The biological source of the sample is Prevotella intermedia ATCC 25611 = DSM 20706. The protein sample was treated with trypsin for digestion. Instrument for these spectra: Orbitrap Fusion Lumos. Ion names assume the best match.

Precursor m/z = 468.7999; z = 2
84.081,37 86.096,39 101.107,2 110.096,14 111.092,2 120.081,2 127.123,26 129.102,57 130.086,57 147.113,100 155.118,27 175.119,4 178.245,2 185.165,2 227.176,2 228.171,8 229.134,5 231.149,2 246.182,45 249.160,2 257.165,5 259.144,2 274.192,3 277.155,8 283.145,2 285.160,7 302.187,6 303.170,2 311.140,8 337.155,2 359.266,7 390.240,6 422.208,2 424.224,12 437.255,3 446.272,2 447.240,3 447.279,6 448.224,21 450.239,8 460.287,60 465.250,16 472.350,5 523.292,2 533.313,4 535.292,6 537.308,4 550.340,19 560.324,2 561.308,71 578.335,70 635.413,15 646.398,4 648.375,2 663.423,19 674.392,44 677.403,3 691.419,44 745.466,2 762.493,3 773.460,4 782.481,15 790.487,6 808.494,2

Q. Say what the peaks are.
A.
y1 +K 147.113
y2 +V 246.182
y3 +I 359.266
y4 +L 472.350
y5 +Y 635.413
y6 +F 782.481
b1 +(+26)-K 155.118
b2 +F 302.187
b3 +Y 465.250
b4 +L 578.335
b5 +I 691.419
b6 +V 790.487
y1-H2O 129.102
y1-NH3 130.086
y2-H2O 228.171
b2-NH3 285.160
b3-H2O 447.240
b3-NH3 448.224
b4-H2O 560.324
b4-NH3 561.308
b5-NH3 674.392
b6-NH3 773.460
a1 127.123
a2 274.192
a3 437.255
a4 550.340
a5 663.423
a6 762.493
p-NH3^2 460.287
int LI 227.176
int YL-CO 249.160
int YL 277.155
int FY-CO 283.145
int FY 311.140
int YLI 390.240
int FYL 424.224
int FYLI 537.308
Imm-K-NH3 84.081
Imm-L/I 86.096
Imm-K 101.107
Imm-F 120.081

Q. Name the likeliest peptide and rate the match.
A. (+26)-KFYLIVK
Certainty: 90%

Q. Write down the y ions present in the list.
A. y1, y2, y3, y4, y5 and y6.

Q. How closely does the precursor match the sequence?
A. The deviation from the calculated m/z of 468.7995 is +0.9 ppm.